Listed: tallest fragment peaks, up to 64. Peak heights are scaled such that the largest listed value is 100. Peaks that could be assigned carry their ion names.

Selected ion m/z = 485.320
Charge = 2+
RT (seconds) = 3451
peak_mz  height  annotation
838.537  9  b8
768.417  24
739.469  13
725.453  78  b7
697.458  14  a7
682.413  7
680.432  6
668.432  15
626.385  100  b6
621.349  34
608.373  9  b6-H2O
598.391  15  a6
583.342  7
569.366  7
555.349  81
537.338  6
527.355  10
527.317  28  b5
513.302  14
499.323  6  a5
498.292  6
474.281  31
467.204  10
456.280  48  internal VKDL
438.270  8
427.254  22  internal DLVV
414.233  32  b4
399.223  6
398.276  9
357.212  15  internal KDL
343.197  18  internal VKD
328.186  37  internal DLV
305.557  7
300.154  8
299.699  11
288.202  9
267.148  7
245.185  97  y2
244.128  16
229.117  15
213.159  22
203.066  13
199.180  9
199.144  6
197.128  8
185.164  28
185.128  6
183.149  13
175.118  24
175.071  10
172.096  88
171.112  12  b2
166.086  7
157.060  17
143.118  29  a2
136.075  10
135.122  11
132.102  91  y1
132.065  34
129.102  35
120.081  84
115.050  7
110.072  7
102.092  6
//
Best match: AVKDLVVLL, confident, 99%
Formula: C46H84N10O12
Explained intensity: 45%
Backbone bonds with an ion: 6 of 8
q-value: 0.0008
Protein: Heat shock protein HSP 90-beta (Hsp90ab1, P11499)
Location: 650-658
Taxon: Mus musculus
Neutral mass: 968.625 Da
Peptide ends: one end was not made by the enzyme
Order not fixed by the main ion series: A1-V2, K3-D4

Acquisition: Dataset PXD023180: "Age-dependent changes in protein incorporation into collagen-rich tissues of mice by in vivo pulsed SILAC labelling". Organism: Mus musculus. Male mice were fed a heavy-lysine SILAC diet for 3-week pulses at different ages (weaning to 7 weeks, with or without a 3-week light chase; 12–15 weeks; 42–45 weeks). The study measured new protein incorporation into cartilage, bone, skin and plasma to follow proteome turnover during skeletal growth and ageing. Sample details: treatment: pulsed SILAC heavy lysine diet. Cleaved with trypsin. Fragmentation: HCD.